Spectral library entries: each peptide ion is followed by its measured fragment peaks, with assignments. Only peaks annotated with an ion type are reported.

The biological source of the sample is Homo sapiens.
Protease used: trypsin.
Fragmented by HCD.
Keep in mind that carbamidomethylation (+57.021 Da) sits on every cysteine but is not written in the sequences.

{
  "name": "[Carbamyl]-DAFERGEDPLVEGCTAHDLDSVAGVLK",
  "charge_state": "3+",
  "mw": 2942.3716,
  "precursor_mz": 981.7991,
  "data": [[110.071, 21, "H immonium"], [120.081, 8, "F immonium"], [129.102, 35, "y(1)-H2O"], [130.086, 20, "y(1)-NH3"], [133.043, 6, "C(cam) immonium"], [147.113, 57, "y(1)"], [230.078, 5, "b(2)"], [242.187, 8, "y(2)-H2O"], [260.197, 72, "y(2)"], [359.263, 4, "y(3)"], [377.145, 5, "b(3)"], [416.287, 20, "y(4)"], [487.325, 17, "y(5)"], [673.425, 21, "y(7)"], [788.452, 12, "y(8)"], [848.355, 8, "b(7)"], [901.541, 13, "y(9)"], [946.354, 16, "b(8)-NH3"], [963.381, 100, "b(8)"], [1016.564, 29, "y(10)"], [1153.621, 26, "y(11)"], [1173.518, 26, "b(10)"], [1224.655, 8, "y(12)"], [1272.582, 13, "b(11)"], [1401.625, 7, "b(12)"]]
}
ID confidence: 0.99

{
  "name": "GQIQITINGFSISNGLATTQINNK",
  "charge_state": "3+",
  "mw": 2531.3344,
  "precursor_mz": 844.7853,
  "data": [[120.081, 30, "F immonium"], [129.102, 65, "y(1)-H2O"], [147.113, 10, "y(1)"], [186.088, 82, "b(2)"], [187.144, 12, "IT-CO internal"], [215.139, 13, "IT internal"], [242.150, 36, "QI internal"], [261.156, 11, "y(2)"], [299.171, 25, "b(3)"], [375.200, 44, "y(3)"], [427.229, 24, "b(4)"], [488.282, 28, "y(4)"], [522.307, 22, "b(5)-H2O"], [523.294, 24, "b(5)-NH3"], [540.316, 38, "b(5)"], [616.343, 13, "y(5)"], [717.387, 43, "y(6)"], [736.432, 22, "b(7)-H2O"], [818.440, 69, "y(7)"], [838.792, 12, "precursor-H2O 3+"], [871.460, 12, "y(8)-H2O"], [889.478, 100, "y(8)"], [1059.578, 31, "y(10)"], [1173.625, 12, "y(11)"], [1260.656, 28, "y(12)"]]
}
ID confidence: 0.99

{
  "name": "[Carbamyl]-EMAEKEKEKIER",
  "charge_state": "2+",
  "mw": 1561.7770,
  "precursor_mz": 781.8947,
  "data": [[145.061, 8, "a(1)"], [173.056, 35, "b(1)"], [175.119, 32, "y(1)"], [201.087, 6, "AE internal"], [240.134, 16, "EK-H2O internal"], [258.145, 5, "EK internal"], [304.096, 38, "b(2)"], [304.161, 9, "y(2)"], [332.128, 11, "MAE internal"], [375.133, 25, "b(3)"], [417.246, 9, "y(3)"], [530.311, 29, "y(8) 2+"], [545.341, 21, "y(4)"], [585.827, 10, "y(9)-H2O 2+"], [594.833, 18, "y(9) 2+"], [630.352, 35, "y(10) 2+"], [674.383, 25, "y(5)"], [695.871, 55, "y(11) 2+"], [761.312, 9, "b(6)"], [772.897, 13, "precursor-H2O 2+"], [773.383, 100, "precursor-NH3 2+"], [802.478, 40, "y(6)"], [931.521, 68, "y(7)"], [1059.616, 46, "y(8)"], [1188.658, 36, "y(9)"], [1259.698, 27, "y(10)"], [1388.680, 6, "b(11)"], [1390.734, 6, "y(11)"]]
}
ID confidence: 0.99

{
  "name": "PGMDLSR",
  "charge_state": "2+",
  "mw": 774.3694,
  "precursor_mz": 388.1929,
  "data": [[127.087, 9, "a(2)"], [155.082, 34, "b(2)"], [158.092, 2, "y(1)-NH3"], [175.119, 34, "y(1)"], [262.152, 6, "y(2)"], [286.121, 6, "b(3)"], [375.236, 33, "y(3)"], [401.149, 14, "b(4)"], [490.264, 25, "y(4)"], [621.304, 37, "y(5)"], [678.325, 100, "y(6)"]]
}
ID confidence: 0.99

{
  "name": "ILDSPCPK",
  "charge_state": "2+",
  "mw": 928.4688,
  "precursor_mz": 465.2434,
  "data": [[129.102, 81, "y(1)-H2O"], [130.086, 24, "y(1)-NH3"], [147.113, 44, "y(1)"], [199.180, 92, "a(2)"], [227.175, 20, "b(2)"], [244.165, 48, "y(2)"], [501.248, 33, "y(4)"], [703.306, 100, "y(6)"], [816.387, 46, "y(7)"]]
}
ID confidence: 0.99